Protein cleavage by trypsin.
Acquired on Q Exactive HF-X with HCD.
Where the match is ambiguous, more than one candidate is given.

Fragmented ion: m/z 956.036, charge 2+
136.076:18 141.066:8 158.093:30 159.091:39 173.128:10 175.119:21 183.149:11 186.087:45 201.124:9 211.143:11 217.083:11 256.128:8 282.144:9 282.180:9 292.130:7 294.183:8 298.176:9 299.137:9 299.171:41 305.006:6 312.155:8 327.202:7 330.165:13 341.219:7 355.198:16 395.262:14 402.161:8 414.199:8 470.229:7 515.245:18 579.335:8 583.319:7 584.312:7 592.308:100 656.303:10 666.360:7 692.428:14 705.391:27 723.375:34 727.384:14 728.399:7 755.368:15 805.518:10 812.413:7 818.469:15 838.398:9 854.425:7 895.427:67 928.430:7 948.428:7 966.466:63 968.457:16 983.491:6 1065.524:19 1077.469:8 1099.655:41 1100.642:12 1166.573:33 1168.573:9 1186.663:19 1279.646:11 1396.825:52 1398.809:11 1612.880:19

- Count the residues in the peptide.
  18 residues.

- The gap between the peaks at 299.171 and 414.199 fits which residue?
  Gap: 115.028 | Match: aspartate (D) | Residue mass: 115.027

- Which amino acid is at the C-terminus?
  Lysine, i.e. K.

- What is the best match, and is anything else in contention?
  1. NAIDTPLSPAIIIPNSFK | 99%

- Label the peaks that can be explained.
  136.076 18 ?
141.066 8 ?
158.093 30 a2
159.091 39 ?
173.128 10 int(LS-CO)
175.119 21 ?
183.149 11 int(PL-CO)
186.087 45 b2
201.124 9 int(LS)
211.143 11 int(PL)
217.083 11 int(DT)
256.128 8 int(SPA)
282.144 9 b3-NH3
282.180 9 int(PAI)
292.130 7 ?
294.183 8 y2
298.176 9 int(PLS)
299.137 9 int(PNS)
299.171 41 b3
305.006 6 ?
312.155 8 int(IDT-H2O)
327.202 7 ?
330.165 13 int(IDT)
341.219 7 ?
355.198 16 ?
395.262 14 int(PAII)
402.161 8 ?
414.199 8 b4
470.229 7 ?
515.245 18 b5
579.335 8 ?
583.319 7 ?
584.312 7 ?
592.308 100 y5
656.303 10 ?
666.360 7 ?
692.428 14 ?
705.391 27 y6
723.375 34 ?
727.384 14 ?
728.399 7 ?
755.368 15 ?
805.518 10 ?
812.413 7 b8
818.469 15 y7
838.398 9 ?
854.425 7 ?
895.427 67 ?
928.430 7 ?
948.428 7 ?
966.466 63 ?
968.457 16 ?
983.491 6 ?
1065.524 19 ?
1077.469 8 ?
1099.655 41 y10
1100.642 12 ?
1166.573 33 ?
1168.573 9 ?
1186.663 19 y11
1279.646 11 ?
1396.825 52 y13
1398.809 11 b14-H2O
1612.880 19 y15

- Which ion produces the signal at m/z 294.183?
  What appears at m/z 294.183 is y2, namely the last 2 residues (FK), charge 1+.

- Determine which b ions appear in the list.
  b2, b3, b4, b5 and b8.

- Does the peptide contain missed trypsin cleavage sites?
  No missed cleavages.

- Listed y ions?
  y2, y5, y6, y7, y10, y11, y13 and y15.